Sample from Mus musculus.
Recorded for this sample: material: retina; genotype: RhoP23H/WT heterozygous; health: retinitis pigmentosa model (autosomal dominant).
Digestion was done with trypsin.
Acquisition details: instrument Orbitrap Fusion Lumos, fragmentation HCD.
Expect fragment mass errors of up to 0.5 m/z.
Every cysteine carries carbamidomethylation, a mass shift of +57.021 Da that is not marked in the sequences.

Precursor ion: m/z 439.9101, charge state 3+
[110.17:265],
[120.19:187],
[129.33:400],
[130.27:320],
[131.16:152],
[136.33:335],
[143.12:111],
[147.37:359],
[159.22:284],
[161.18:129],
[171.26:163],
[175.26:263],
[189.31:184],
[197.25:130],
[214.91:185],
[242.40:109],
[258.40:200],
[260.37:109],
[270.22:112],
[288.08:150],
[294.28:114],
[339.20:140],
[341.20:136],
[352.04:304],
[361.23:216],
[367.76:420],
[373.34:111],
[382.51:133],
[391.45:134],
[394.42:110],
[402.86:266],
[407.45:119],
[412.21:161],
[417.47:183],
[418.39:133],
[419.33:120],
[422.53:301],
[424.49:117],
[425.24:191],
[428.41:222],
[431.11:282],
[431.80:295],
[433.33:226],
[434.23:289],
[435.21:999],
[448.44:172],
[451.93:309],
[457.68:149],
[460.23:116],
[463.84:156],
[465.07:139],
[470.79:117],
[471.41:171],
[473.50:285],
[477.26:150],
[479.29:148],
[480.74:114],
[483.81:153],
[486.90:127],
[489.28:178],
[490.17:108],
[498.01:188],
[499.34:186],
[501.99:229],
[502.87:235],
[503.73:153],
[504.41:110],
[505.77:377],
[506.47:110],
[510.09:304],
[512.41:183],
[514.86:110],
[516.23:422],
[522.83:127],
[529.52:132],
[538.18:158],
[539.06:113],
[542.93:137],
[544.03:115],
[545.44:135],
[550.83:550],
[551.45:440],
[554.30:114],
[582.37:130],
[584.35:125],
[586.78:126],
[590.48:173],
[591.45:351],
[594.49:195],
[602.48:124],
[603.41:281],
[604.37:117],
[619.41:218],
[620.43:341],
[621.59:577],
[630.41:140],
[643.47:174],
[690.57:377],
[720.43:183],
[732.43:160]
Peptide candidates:
#1 EGADAAAKTSKLR: likely, 70%
Neutral mass: 1316.708 Da
Explained peaks: 516.23 b11 2+, 451.93 b10 2+, 473.50 y9 2+, 175.26 y1, 732.43 y6, 288.08 y2